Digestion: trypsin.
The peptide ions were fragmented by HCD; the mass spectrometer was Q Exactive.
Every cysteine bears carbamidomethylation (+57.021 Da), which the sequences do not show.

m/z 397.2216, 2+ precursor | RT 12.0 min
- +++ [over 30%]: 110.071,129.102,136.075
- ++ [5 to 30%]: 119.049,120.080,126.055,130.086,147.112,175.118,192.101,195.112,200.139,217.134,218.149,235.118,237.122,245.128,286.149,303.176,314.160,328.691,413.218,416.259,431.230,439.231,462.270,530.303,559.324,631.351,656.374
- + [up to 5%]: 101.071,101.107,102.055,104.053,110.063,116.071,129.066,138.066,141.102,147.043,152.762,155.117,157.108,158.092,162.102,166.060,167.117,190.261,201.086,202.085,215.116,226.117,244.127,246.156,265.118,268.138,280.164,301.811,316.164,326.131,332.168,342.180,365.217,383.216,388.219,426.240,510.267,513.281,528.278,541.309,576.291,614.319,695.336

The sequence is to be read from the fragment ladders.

The precursor is at m/z 397.2216, its charge is 2+, and its neutral mass is 792.429 Da.

Series: y; read from: C-terminus; start: water plus a proton (19.018):
y1 147.112: +128.094 = K
y2 218.149: +71.037 = A
y3 365.217: +147.068 = F
y4 462.270: +97.053 = P
y5 559.324: +97.054 = P
y6 656.374: +97.050 = P
Last y -> MH+ (whole peptide): 137.06 = H

b-ion ladder, read starting at the N-terminus, from a single proton (1.007):
b2 235.118: +234.111 = a mass that would fit A + Y, or F + S, or H + P
b3 332.168: +97.050 = P
b5 576.291: +244.123 = a mass that would fit F + P, or L/I + M
Gap between the last b ion and the whole peptide (MH+, less water): 199.13 = a mass that would fit A + K

The assignment is HPPPFAK, and calculation gives its mass as 792.428 Da.

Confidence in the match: almost certain
Fragment annotation: {"147.112": "y1", "218.149": "y2", "365.217": "y3", "462.270": "y4", "559.324": "y5", "280.164": "y5(2+)", "656.374": "y6", "328.691": "y6(2+)", "235.118": "b2", "332.168": "b3", "215.116": "b4(2+)", "576.291": "b5", "129.102": "y1-H2O", "130.086": "y1-NH3", "200.139": "y2-H2O", "314.160": "b3-H2O", "388.219": "precursor-H2O(2+)", "167.117": "internal PP-CO", "195.112": "internal PP", "217.134": "internal PF-CO", "245.128": "internal PF", "316.164": "internal PFA", "342.180": "internal PPF", "413.218": "internal PPFA", "439.231": "internal PPPF", "510.267": "internal PPPFA", "101.107": "immonium K", "110.071": "immonium H", "120.080": "immonium F"}